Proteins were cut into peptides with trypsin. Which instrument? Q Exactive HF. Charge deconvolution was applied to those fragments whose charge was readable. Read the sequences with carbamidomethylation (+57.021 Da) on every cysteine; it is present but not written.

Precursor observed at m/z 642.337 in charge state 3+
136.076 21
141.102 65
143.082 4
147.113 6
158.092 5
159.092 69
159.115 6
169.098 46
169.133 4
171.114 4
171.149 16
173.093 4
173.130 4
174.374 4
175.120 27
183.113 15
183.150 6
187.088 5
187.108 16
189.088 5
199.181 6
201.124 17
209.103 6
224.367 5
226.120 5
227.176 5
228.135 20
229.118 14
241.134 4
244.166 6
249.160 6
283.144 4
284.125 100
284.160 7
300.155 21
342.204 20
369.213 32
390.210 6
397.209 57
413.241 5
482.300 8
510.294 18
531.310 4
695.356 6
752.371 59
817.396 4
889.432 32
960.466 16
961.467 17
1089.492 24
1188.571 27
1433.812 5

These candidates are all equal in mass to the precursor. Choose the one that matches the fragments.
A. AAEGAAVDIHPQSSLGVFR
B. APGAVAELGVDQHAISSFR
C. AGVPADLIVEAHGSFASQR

Candidate C.

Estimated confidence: very strong
Peak identities:
  158.092 y1-NH3
  175.120 y1
  228.135 b3
  284.125 int PAD
  300.155 int ADL
  342.204 int DLI
  390.210 y3
  397.209 int PADL
  413.241 int ADLI
  510.294 int PADLI
  695.356 y6
  752.371 y7
  889.432 y8
  960.466 y9
  961.467 y9 M+1
  1188.571 y11